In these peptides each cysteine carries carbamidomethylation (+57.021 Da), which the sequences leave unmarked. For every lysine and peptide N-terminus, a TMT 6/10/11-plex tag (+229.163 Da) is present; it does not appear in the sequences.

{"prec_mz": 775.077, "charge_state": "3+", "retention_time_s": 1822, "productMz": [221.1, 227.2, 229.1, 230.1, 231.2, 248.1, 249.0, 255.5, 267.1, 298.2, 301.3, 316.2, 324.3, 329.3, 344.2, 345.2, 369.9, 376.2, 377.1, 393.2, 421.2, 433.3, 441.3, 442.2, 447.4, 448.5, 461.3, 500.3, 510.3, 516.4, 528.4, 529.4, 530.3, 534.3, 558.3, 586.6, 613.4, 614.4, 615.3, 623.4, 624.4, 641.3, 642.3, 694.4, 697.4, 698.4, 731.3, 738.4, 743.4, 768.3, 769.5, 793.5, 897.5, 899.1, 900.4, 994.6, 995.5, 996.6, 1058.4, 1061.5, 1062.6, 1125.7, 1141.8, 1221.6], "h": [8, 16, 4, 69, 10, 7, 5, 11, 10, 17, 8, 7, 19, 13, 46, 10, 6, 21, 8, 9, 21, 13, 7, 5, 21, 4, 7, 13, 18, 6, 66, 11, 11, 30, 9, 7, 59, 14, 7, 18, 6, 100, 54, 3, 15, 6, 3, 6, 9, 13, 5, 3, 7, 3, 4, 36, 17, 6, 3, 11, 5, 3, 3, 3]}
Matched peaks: y1 +K at 376.2, y2 +A at 447.4, y3 +S at 534.3, y4 +Y at 697.4, y5 +A at 768.3, y6 +E at 897.5, y7 +P at 994.6, y8 +M at 1125.7, y12 2+ at 793.5, b1 +N at 344.2, b2 +P at 441.3, b3 +S at 528.4, b4 +L at 641.3, b5 +P at 738.4, b8 +PPE at 1061.5, y3-H2O at 516.4, b3-H2O at 510.3, a1 at 316.2, a3 at 500.3, a4 at 613.4, y2 13C at 448.5, b3 13C at 529.4, b4 13C at 642.3, y4 13C at 698.4, y5 13C at 769.5, y7 13C at 995.5, b8 13C at 1062.6
Interpretation: NPSLPPPEHMPEAYSAK (prob. 0.99)
Mods: only the fixed ones; Theoretical neutral mass: 2322.2084 Da; Cleavages seen: 14 of 16; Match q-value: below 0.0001; Measured neutral mass: 2322.209 Da; Residues whose order the peaks leave open: P6-E8

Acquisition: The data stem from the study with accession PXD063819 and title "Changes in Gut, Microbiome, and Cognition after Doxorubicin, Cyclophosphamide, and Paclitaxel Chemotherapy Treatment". The sample analysed here came from Mus musculus. Digestion enzyme: trypsin. MS/MS acquired on Orbitrap Eclipse. MS2 resolution: low (0.5 m/z tolerance).